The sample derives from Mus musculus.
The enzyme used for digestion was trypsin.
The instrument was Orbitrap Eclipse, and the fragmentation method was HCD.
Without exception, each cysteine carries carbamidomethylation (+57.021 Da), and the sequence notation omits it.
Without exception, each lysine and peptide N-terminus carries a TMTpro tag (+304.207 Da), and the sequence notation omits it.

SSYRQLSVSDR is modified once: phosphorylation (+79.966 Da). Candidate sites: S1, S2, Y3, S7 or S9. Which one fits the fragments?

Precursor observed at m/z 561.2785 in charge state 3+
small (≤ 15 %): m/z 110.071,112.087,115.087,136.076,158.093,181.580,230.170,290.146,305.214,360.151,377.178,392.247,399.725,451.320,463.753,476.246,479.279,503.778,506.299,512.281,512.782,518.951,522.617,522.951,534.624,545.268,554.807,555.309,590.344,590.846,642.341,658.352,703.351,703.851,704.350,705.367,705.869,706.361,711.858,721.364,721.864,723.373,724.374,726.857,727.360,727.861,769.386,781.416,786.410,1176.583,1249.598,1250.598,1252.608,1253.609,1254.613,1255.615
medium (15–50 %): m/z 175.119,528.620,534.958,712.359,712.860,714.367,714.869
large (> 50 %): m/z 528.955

The modification sits at S7, so the peptide is SSYRQLS[+79.9663]VSDR. Fits S7, not S9: y3 at 377.178 and y4 at 476.246. On the basis of b4^2 at 399.725, b5^2 at 463.753 and b3 at 642.341, the site that fits is S7, not Y3. S7 accounts for b4^2 at 399.725, b2 at 479.279 and b3 at 642.341, which S2 cannot do.

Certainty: 99%
What each peak is: 112.087 = immonium R-NH3, 136.076 = immonium Y, 158.093 = y1-NH3, 175.119 = y1, 290.146 = y2, 305.214 = whole tag, 360.151 = y3-NH3, 377.178 = y3, 392.247 = b1, 399.725 = b4^2, 463.753 = b5^2, 476.246 = y4, 479.279 = b2, 528.620 = precursor-H3PO4^3, 545.268 = y5-H3PO4, 554.807 = b7-H3PO4^2, 555.309 = b7-H3PO4^2 13C, 642.341 = b3, 658.352 = y6-H3PO4, 705.367 = b10-H3PO4^2, 705.869 = b10-H3PO4^2 13C, 781.416 = b4-NH3, 786.410 = y7-H3PO4